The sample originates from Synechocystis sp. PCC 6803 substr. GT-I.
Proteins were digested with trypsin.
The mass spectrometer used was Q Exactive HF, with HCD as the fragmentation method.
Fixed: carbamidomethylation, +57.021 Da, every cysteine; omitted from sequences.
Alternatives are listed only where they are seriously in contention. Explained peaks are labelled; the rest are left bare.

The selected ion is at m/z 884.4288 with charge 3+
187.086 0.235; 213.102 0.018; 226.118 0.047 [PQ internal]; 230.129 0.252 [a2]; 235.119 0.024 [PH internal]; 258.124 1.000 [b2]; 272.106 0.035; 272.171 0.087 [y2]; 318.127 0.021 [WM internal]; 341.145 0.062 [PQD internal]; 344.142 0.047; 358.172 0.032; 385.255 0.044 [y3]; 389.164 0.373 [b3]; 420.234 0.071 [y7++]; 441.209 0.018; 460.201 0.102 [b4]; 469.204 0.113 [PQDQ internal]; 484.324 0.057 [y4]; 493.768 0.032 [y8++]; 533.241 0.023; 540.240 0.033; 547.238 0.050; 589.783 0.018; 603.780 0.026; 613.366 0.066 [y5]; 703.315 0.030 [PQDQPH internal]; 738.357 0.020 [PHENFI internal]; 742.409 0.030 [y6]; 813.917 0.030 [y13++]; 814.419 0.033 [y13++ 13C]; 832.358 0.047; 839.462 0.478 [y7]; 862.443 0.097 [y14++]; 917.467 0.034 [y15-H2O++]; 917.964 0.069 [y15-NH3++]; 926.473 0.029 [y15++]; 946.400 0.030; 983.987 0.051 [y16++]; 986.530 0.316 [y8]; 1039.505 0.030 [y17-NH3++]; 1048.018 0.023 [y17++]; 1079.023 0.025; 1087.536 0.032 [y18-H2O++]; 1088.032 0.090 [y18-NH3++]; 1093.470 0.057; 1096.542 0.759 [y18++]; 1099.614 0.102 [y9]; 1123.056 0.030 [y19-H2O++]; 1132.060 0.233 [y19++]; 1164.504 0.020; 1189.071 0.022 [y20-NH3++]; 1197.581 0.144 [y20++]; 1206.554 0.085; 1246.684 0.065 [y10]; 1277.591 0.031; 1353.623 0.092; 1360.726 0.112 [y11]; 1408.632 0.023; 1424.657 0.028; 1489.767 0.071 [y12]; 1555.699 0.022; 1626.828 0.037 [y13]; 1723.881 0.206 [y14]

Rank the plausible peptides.
  AWMAPQDQPHENFIFPEEVLPR: 99%

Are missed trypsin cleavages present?
Count: 0.

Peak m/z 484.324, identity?
The signal at m/z 484.324 is annotated y4: the last 4 residues (VLPR), charge 1+.

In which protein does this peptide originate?
Photosystem II D2 protein (psbD, P09192), residues 327 to 348.

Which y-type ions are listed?
y2, y3, y4, y5, y6, y7, y8, y9, y10, y11, y12, y13, y14, y15, y16, y17, y18, y19 and y20.